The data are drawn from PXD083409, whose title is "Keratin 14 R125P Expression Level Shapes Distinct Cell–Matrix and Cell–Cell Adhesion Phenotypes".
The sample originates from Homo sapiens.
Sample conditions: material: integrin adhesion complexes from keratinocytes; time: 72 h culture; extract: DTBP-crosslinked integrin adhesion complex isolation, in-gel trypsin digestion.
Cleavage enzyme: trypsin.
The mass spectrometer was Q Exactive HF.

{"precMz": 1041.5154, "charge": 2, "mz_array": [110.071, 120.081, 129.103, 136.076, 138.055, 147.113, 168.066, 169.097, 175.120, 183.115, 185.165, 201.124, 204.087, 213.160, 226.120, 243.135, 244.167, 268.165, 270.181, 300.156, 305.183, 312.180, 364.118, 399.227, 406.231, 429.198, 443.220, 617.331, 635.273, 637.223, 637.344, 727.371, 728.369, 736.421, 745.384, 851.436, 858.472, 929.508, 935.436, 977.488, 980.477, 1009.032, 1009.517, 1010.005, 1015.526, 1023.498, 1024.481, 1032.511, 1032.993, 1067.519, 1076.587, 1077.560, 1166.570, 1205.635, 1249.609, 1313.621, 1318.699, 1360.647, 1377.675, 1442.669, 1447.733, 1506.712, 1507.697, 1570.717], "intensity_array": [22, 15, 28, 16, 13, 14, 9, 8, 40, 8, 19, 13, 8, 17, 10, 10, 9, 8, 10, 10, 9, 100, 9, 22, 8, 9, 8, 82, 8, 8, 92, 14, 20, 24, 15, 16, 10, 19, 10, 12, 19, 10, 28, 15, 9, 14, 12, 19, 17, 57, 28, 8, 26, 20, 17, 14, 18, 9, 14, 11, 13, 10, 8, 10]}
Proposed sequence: IVGELEQM[Oxidation]VSEDVPLDHR - 0.99
Error: +3.0 ppm
Intensity explained: 52%
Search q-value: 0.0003
Protein match: Vigilin (HDLBP, Q00341)
Position in protein: 1120-1137
Species: Homo sapiens
Observed mass: 2081.016 Da
Order not fixed by the main ion series: I1-V2, E6-Q7, P14-D16
Peaks accounted for:
110.071  Imm-H
175.120  y1
185.165  a2
213.160  b2
243.135  internal EL
270.181  b3
300.156  internal GEL
312.180  y2
399.227  b4
429.198  internal GELE
637.344  y5
736.421  y6
851.436  y7
935.436  y16^2
980.477  y8
1009.517  precursor-64^2
1015.526  b9
1032.511  precursor-18^2
1032.993  precursor-17^2
1067.519  y9
1166.570  y10
1313.621  y11
1377.675  y12-64
1570.717  y13